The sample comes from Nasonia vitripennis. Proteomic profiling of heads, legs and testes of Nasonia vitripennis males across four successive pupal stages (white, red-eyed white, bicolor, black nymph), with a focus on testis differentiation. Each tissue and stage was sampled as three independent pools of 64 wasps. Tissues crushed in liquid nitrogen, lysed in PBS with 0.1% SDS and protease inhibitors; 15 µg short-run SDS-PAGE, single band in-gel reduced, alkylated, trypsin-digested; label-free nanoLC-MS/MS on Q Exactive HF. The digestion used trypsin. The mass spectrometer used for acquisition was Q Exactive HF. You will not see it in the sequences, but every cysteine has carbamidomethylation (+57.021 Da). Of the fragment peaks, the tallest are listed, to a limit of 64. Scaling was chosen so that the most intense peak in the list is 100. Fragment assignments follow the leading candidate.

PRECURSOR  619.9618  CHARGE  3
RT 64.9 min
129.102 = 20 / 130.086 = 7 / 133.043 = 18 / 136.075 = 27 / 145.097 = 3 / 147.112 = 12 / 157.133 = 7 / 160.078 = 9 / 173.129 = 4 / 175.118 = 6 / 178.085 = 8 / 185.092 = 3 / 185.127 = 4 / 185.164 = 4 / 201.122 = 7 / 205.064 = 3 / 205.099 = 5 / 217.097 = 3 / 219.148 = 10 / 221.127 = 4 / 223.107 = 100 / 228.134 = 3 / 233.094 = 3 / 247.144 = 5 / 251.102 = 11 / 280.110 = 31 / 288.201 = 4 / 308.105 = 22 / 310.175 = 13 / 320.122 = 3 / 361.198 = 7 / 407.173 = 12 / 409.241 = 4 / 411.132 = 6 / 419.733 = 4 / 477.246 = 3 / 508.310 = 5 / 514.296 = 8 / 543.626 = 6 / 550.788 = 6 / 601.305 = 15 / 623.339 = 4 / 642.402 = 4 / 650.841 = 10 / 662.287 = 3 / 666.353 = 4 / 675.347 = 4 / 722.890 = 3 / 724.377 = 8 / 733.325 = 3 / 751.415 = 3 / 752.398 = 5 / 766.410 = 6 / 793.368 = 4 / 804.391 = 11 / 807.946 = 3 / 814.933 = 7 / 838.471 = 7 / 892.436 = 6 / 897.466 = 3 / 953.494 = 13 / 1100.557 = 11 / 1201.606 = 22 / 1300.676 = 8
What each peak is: y1 at 147.112; y2 at 310.175; y3 at 409.241; y4 at 508.310; y5 at 623.339; y7 at 838.471; y7++ at 419.733; y8 at 953.494; y8++ at 477.246; y9 at 1100.557; y9++ at 550.788; y10 at 1201.606; y10++ at 601.305; y11 at 1300.676; y11++ at 650.841; y12++ at 724.377; y13++ at 804.391; b2 at 251.102; b3 at 411.132; y1-H2O at 129.102; y1-NH3 at 130.086; b2-H2O at 233.094; a2 at 223.107; internal-VT-CO at 173.129; internal-VT at 201.122; internal-FV-CO at 219.148; internal-FV at 247.144; internal-CF-CO at 280.110; internal-CF at 308.105; internal-CFV at 407.173; imm C(cam) at 133.043; imm Y at 136.075
Suggested sequence: SYCFVTFDSKDVVYK
Assignment confidence: 99%
Competing matches: none
Intensity explained: 75%
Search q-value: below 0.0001
Species: Nasonia vitripennis
Observed mass: 1856.864 Da
Residues the ladder does not order: S1-Y2, S9-K10